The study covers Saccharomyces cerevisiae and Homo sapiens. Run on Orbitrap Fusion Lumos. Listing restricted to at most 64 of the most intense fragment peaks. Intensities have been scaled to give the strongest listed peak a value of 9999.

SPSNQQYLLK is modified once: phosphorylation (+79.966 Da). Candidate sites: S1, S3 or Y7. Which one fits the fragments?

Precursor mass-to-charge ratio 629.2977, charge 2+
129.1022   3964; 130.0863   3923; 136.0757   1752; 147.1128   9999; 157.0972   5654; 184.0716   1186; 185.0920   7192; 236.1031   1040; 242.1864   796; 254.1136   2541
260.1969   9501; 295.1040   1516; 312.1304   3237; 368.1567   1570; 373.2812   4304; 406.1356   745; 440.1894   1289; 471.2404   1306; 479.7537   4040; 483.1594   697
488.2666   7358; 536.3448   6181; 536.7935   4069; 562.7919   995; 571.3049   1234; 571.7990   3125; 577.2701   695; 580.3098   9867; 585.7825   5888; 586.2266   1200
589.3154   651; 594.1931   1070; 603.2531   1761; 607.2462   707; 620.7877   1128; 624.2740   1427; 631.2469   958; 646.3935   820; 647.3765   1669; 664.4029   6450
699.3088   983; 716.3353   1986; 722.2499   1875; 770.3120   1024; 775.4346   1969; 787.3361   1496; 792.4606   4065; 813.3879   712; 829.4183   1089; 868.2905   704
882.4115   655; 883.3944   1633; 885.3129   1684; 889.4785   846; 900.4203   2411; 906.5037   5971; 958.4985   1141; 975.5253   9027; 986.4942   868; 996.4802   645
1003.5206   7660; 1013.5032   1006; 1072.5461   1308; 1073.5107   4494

S3 is the site: SPS[Phospho]NQQYLLK. Ion evidence (b2 at 185.0920, y9(2+) at 585.7825 and y8 at 1073.5107) fits S3, not S1. The assignment to S3 agrees with y4 at 536.3448, y5 at 664.4029 and y7 at 906.5037, while the assignment to Y7 does not.

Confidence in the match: 0.99
Fragment ions: 147.1128 (y1) | 260.1969 (y2) | 373.2812 (y3) | 536.3448 (y4) | 664.4029 (y5) | 792.4606 (y6) | 906.5037 (y7) | 1073.5107 (y8) | 585.7825 (y9(2+)) | 185.0920 (b2) | 594.1931 (b5) | 722.2499 (b6) | 885.3129 (b7) | 129.1022 (y1-H2O) | 130.0863 (y1-NH3) | 242.1864 (y2-H2O) | 647.3765 (y5-NH3) | 775.4346 (y6-NH3) | 889.4785 (y7-NH3) | 975.5253 (y8-H3PO4) | 488.2666 (y8-H3PO4(2+)) | 536.7935 (y9-H3PO4(2+)) | 577.2701 (y9-NH3(2+)) | 254.1136 (b3-H3PO4) | 368.1567 (b4-H3PO4) | 624.2740 (b6-H3PO4) | 787.3361 (b7-H3PO4) | 868.2905 (b7-NH3) | 900.4203 (b8-H3PO4) | 1013.5032 (b9-H3PO4) | 157.0972 (a2) | 580.3098 (parent-H3PO4(2+)) | 620.7877 (parent-NH3(2+)) | 136.0757 (immonium Y)